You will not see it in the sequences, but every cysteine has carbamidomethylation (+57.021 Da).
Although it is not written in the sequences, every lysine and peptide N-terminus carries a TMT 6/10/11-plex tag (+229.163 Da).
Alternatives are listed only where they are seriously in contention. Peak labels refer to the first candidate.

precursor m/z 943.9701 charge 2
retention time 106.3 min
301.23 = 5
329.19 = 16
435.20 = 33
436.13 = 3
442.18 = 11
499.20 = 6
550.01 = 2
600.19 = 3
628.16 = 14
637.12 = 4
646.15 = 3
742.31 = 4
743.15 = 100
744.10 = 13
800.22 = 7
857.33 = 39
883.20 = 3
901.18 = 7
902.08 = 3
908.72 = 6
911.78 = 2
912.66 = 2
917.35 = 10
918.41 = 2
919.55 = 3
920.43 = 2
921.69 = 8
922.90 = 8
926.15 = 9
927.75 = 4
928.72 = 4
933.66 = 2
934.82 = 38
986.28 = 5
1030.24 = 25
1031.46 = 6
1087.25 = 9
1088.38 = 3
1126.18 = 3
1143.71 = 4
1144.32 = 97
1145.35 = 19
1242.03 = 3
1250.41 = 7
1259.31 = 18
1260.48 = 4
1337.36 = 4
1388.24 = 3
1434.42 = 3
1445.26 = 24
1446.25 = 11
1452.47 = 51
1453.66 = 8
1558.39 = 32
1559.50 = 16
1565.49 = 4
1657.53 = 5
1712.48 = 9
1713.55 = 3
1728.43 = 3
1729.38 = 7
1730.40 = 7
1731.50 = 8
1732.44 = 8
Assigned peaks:
mz,ion
435.20,y3
550.01,y4
637.12,y5
857.33,y7
986.28,y8
1144.32,y10
1259.31,y11
1388.24,y12
1445.26,y13
1558.39,y14
329.19,b1
442.18,b2
499.20,b3
628.16,b4
743.15,b5
901.18,b7
1030.24,b8
1250.41,b10
1337.36,b11
1452.47,b12
1565.49,b13
1712.48,b14
1126.18,y10-H2O
883.20,b7-H2O
1434.42,b12-H2O
600.19,a4
1087.25,y9 or b9
934.82,p-H2O 2+
436.13,y3 iso1
744.10,b5 iso1
902.08,b7 iso1
1145.35,y10 iso1
1260.48,y11 iso1
1446.25,y13 iso1
1453.66,b12 iso1
1559.50,y14 iso1
1713.55,b14 iso1
Best match: VIGEDGTEGYSDLFR
Posterior probability: 0.99
Precursor mass error: -0.2 ppm; Bonds covered: 12 of 14; Source protein: Kinesin-like protein KIF21B (Kif21b, Q9QXL1); Position in protein: 409-423; Residues the ladder does not order: G6-T7, G9-Y10

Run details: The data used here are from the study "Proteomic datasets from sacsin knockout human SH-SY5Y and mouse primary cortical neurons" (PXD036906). organism=Mus musculus. Cleaved with trypsin. Fragmentation was carried out by CID. Low-resolution MS/MS; allow 0.5 m/z on fragment masses.